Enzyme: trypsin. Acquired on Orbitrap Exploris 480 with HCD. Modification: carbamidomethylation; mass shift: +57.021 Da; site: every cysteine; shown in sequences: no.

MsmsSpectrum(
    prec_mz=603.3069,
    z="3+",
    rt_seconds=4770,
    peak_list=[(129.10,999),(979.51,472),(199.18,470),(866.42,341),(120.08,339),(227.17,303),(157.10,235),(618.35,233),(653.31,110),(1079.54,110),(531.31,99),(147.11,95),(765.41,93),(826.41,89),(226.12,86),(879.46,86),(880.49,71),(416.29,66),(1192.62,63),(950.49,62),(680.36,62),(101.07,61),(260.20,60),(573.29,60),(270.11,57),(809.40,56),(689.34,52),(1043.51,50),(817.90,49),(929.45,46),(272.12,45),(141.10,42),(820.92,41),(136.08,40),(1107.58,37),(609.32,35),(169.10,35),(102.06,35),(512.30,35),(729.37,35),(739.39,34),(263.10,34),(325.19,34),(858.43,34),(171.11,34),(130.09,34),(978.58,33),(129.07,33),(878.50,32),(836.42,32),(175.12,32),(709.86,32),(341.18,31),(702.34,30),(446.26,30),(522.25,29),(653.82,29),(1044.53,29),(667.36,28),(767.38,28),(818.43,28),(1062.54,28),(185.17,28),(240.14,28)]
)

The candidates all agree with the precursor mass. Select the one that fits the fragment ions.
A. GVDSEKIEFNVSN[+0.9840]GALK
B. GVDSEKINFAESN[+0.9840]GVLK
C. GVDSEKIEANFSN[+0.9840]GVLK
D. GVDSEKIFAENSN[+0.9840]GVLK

Answer: C (GVDSEKIEANFSN[+0.9840]GVLK). b and y ion matches: 11 for A, 12 for B, 18 for C and 11 for D.

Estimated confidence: very strong
Fragment matches:
| m/z | ion |
|---|---|
| 147.11 | y1+ |
| 260.20 | y2+ |
| 416.29 | y4+ |
| 531.31 | y5+ |
| 618.35 | y6+ |
| 765.41 | y7+ |
| 879.46 | y8+ |
| 950.49 | y9+ |
| 1079.54 | y10+ |
| 1192.62 | y11+ |
| 826.41 | y15++ |
| 157.10 | b2+ |
| 272.12 | b3+ |
| 729.37 | b7+ |
| 858.43 | b8+ |
| 929.45 | b9+ |
| 1043.51 | b10+ |
| 522.25 | b10++ |
| 130.09 | y1-NH3+ |
| 817.90 | y15-NH3++ |
| 129.10 | a2+ |
| 102.06 | Imm-E |
| 120.08 | Imm-F |